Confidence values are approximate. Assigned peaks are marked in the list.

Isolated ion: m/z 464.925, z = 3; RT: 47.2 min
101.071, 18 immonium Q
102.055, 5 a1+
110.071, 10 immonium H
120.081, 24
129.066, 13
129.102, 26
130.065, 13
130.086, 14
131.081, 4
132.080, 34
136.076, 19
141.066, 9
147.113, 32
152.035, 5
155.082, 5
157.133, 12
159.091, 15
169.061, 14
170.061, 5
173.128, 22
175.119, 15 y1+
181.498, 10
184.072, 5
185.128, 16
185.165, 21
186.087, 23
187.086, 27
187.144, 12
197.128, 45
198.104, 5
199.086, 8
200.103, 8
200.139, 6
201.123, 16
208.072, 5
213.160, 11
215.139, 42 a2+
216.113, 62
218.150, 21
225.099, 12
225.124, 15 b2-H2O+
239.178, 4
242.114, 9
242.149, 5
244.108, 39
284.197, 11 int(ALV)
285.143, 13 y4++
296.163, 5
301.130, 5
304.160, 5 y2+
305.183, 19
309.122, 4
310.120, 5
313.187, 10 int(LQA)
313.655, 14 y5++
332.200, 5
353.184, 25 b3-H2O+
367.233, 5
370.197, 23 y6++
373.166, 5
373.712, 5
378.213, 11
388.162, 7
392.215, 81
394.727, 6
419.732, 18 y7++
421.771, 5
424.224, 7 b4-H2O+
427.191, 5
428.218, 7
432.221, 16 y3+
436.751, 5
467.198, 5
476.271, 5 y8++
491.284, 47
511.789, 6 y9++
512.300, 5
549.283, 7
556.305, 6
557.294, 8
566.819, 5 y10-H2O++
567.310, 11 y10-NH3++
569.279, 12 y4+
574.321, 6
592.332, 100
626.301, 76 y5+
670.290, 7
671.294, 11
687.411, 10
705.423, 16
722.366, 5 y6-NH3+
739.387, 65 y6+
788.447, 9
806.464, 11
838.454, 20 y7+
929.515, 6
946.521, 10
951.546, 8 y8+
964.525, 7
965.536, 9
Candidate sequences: {"ELQALVLGHQER": "confident"}
Theoretical neutral mass: 1391.7521 Da
Protein match: Tryptophan--tRNA ligase, cytoplasmic (TGME49_288360, A0A125YPR4)
Position in protein: 653-664
Organism: Toxoplasma gondii
Residues whose order the peaks leave open: E1-Q3

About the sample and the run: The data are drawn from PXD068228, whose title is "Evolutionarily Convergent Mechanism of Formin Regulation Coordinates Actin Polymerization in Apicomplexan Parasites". Source organism: Toxoplasma gondii ME49. Enzyme: trypsin. MS used: Orbitrap Eclipse.